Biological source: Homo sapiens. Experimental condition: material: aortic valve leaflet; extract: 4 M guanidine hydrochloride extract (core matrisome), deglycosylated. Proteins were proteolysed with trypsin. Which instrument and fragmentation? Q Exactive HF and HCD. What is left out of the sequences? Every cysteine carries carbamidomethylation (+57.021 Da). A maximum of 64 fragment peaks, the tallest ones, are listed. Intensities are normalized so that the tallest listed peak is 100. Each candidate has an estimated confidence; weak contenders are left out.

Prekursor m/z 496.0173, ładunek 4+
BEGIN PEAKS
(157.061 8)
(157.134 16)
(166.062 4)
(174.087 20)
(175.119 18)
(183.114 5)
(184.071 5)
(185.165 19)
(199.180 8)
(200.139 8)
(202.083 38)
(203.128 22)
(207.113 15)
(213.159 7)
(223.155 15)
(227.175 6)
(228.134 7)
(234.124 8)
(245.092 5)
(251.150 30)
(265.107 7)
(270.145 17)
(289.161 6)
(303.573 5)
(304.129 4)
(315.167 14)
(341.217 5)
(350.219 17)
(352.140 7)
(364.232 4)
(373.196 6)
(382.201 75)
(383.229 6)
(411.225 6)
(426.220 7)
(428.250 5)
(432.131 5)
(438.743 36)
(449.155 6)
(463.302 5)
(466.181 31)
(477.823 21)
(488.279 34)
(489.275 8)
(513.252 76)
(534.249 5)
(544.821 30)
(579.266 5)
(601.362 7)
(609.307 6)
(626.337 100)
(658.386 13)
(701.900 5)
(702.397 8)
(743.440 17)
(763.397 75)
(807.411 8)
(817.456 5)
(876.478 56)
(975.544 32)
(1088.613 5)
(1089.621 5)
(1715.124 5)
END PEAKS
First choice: VINAINVNHEFDLLDVR, probability 70%
Neutral mass: 1980.040 Da
Fragment ions: 175.12 -> y1, 185.17 -> a2, 213.16 -> b2, 488.28 -> b9(2+), 626.34 -> b11(2+), 975.54 -> b9